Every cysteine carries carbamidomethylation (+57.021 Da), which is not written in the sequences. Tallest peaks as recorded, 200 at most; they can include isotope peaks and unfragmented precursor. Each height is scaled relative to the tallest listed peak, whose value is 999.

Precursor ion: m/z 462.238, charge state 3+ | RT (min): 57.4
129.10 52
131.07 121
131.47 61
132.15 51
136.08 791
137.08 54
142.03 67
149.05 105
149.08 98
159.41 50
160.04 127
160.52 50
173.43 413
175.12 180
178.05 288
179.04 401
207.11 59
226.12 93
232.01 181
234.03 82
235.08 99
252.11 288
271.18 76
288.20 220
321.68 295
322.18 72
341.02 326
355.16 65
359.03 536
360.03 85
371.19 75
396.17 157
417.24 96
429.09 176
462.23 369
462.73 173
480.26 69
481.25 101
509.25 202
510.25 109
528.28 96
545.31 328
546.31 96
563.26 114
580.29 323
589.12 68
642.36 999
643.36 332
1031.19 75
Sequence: NHSGIAYPQELR
Chance of being right: 0.99
Modified residues: none
Molecular formula: C60H93N19O19
Monoisotopic mass: 1383.6895 Da
Share of listed intensity explained: 55%
Bond coverage: 9 of 11
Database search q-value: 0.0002
From protein: Centrosomal protein of 85 kDa-like (Cep85l, A0A1W2P884)
Order not shown by the fragments: N1-H2, S3-G4
Annotated peaks: 136.08 -> immonium Y, 137.08 -> immonium Y+i, 175.12 -> y1, 226.12 -> int(PQ), 235.08 -> b2-17, 252.11 -> b2, 271.18 -> y2-17, 288.20 -> y2, 321.68 -> y5^2, 322.18 -> y5^2+i, 371.19 -> int(QEL), 396.17 -> b4, 417.24 -> y3, 481.25 -> a5, 509.25 -> b5, 510.25 -> b5+i, 528.28 -> y4-17, 545.31 -> y4, 563.26 -> b6-17, 580.29 -> b6, 642.36 -> y5, 643.36 -> y5+i

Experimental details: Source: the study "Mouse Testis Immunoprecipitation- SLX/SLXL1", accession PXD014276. Source species: Mus musculus. Sample conditions: material: testis lysate; treatment: SLX/SLXL1 antibody immunoprecipitation. The protease used was trypsin. Fragmentation mode: HCD.